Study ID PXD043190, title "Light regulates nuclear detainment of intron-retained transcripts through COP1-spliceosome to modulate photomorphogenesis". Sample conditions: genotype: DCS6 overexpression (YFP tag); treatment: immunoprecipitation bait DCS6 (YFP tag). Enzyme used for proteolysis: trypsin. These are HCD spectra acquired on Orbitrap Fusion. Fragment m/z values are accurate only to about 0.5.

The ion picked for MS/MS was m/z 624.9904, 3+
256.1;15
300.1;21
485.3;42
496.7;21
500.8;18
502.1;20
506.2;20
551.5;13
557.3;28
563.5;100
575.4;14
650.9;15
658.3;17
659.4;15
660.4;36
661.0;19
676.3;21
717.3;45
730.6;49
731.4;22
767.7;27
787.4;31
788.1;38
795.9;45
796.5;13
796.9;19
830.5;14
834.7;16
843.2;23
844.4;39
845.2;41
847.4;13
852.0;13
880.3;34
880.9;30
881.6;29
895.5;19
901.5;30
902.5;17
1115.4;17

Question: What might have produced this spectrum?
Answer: LGENGSSLDVGEKEPTIK 99%

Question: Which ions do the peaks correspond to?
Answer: 300.1 -> b3, 500.8 -> y9^2, 506.2 -> b11-18^2, 658.3 -> y12^2, 730.6 -> y14^2, 787.4 -> y15^2, 844.4 -> y7, 852.0 -> y16^2, 880.3 -> y17^2, 901.5 -> y8, 902.5 -> y8 13C, 1115.4 -> y10

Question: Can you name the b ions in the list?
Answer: b3.

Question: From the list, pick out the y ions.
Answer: y7, y8, y9, y10, y12, y14, y15, y16 and y17.